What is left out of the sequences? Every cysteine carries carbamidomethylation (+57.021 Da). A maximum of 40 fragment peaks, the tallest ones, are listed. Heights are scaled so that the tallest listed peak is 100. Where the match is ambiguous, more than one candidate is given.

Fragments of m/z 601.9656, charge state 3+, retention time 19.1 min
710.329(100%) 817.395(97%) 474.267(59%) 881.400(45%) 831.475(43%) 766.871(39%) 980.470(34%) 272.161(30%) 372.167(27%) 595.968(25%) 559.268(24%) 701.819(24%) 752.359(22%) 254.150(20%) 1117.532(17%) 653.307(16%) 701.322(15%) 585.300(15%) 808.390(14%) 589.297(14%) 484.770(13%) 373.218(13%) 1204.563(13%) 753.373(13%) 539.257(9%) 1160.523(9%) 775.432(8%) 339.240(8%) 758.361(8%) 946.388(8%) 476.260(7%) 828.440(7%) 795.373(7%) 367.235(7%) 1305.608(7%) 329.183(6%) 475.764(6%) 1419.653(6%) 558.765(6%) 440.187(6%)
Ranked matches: {"GITINTSHVEYDTPSR(+14.02)": "85%", "anything else": "15%"}
Modifications: methylation on R16
Elemental formula: C77H122N22O28
Theoretical neutral mass: 1802.8799 Da
Mass error: -2.7 ppm
Share of listed intensity explained: 78%
Cleavages seen: 13 of 15
Observed mass: 1802.875 Da
Residues whose order the peaks leave open: G1-I2, P14-S15
Fragment annotation:
710.329(100%)[y12(2+)] 817.395(97%)[y14(2+)] 474.267(59%)[y4] 881.400(45%)[y7] 831.475(43%)[n/a] 766.871(39%)[y13(2+)] 980.470(34%)[y8] 272.161(30%)[b3] 372.167(27%)[n/a] 595.968(25%)[precursor-H2O(3+)] 559.268(24%)[y9(2+)] 701.819(24%)[y12-NH3(2+)] 752.359(22%)[y6] 254.150(20%)[b3-H2O] 1117.532(17%)[y9] 653.307(16%)[y11(2+)] 701.322(15%)[y12-H2O(2+)] 585.300(15%)[n/a] 808.390(14%)[b15(2+)] 589.297(14%)[y5] 484.770(13%)[n/a] 373.218(13%)[y3] 1204.563(13%)[y10] 753.373(13%)[n/a] 539.257(9%)[n/a] 1160.523(9%)[n/a] 775.432(8%)[n/a] 339.240(8%)[n/a] 758.361(8%)[y13-NH3(2+)] 946.388(8%)[n/a] 476.260(7%)[n/a] 828.440(7%)[n/a] 795.373(7%)[n/a] 367.235(7%)[b4-H2O] 1305.608(7%)[y11] 329.183(6%)[internal TIN] 475.764(6%)[n/a] 1419.653(6%)[y12] 558.765(6%)[n/a] 440.187(6%)[internal NTSH]

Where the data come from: Protease for the digest: trypsin. Instrument: Orbitrap Exploris 480 (fragmentation by HCD).